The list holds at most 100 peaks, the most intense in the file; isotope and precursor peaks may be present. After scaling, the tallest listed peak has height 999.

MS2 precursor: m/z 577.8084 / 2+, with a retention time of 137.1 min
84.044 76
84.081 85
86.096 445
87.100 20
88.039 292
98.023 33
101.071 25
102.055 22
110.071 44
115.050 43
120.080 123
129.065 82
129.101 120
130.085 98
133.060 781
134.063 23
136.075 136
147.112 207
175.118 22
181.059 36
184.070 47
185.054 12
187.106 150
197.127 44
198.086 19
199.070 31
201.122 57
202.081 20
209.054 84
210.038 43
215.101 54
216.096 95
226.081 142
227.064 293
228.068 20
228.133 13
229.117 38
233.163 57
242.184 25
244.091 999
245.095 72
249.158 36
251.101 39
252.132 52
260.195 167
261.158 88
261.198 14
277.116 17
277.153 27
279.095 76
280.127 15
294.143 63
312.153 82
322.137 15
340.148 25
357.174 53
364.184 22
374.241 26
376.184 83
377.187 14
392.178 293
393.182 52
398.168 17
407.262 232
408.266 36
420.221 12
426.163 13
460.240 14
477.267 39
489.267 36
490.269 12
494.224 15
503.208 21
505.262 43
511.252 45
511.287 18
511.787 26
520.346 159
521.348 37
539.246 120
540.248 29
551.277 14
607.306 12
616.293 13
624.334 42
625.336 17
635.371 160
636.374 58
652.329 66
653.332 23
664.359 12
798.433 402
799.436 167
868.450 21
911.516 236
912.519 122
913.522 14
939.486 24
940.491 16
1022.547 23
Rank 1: DQIYDIFLK, probability 0.99
Mods: none; Formula: C55H83N11O16; Intensity explained: 73%; Backbone bonds with an ion: 7 of 8; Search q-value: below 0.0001; Species: Sparus aurata
Explained peaks: 84.044 imm. Q-NH3; 84.081 imm. K-NH3; 86.096 imm. L/I; 87.100 imm. L/I M+1; 88.039 a1; 101.071 imm. Q; 120.080 imm. F; 129.101 y1-H2O; 130.085 y1-NH3; 136.075 imm. Y; 147.112 y1; 201.122 int(DI-CO); 216.096 a2; 226.081 b2-H2O; 227.064 b2-NH3; 228.068 b2-NH3 M+1; 229.117 int(DI); 233.163 int(IF-CO); 242.184 y2-H2O; 244.091 b2; 245.095 b2 M+1; 249.158 int(IY-CO); 251.101 int(YD-CO); 260.195 y2; 261.158 int(IF); 261.198 y2 M+1; 277.153 int(IY); 279.095 int(YD); 340.148 b3-NH3; 357.174 b3; 374.241 int(IFL); 376.184 int(DIF); 377.187 int(DIF) M+1; 392.178 int(IYD); 393.182 int(IYD) M+1; 407.262 y3; 408.266 y3 M+1; 489.267 int(DIFL); 490.269 int(DIFL) M+1; 503.208 b4-NH3; 505.262 int(IYDI); 511.287 y8-H2O 2+; 520.346 y4; 521.348 y4 M+1; 539.246 int(YDIF); 540.248 int(YDIF) M+1; 635.371 y5; 636.374 y5 M+1; 798.433 y6; 799.436 y6 M+1; 911.516 y7; 912.519 y7 M+1; 913.522 y7 M+2; 1022.547 y8-NH3

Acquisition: The sample is from Sparus aurata. The sample: material: skin mucus; treatment: repeated net-handling. Proteins were subjected to digestion with trypsin. The mass spectrometer used for acquisition was Q Exactive.